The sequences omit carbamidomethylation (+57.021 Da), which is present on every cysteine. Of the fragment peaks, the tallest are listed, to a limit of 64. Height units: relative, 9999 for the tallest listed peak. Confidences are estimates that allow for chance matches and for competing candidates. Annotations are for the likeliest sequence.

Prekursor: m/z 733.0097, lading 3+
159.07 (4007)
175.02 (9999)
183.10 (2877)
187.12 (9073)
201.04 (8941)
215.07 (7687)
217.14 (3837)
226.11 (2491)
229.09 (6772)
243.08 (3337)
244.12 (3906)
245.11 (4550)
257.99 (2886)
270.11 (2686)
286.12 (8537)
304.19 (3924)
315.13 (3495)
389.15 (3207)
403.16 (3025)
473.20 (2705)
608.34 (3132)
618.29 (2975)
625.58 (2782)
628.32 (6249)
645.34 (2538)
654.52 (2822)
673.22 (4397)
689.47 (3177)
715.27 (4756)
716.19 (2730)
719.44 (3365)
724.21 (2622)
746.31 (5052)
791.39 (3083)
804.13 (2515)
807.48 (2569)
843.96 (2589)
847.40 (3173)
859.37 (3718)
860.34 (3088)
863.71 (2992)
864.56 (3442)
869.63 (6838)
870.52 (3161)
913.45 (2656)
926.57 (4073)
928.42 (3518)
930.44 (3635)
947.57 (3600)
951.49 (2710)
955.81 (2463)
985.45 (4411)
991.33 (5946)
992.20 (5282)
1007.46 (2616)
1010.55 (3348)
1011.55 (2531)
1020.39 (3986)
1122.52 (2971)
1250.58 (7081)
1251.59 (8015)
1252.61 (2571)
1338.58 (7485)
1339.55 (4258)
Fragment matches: none
Proposed peptides: no confident match
Precursor neutral mass: 2196.007 Da

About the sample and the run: This one is from Homo sapiens. Recorded for this sample: material: skeletal muscle biopsy; clinical group: healthy (no neuromuscular disorder); extract: whole tissue protein lysate, tryptic digest. Digestion: trypsin. MS/MS on Orbitrap Fusion Lumos, fragmentation by HCD. The fragment scans are low resolution (about ±0.5 m/z).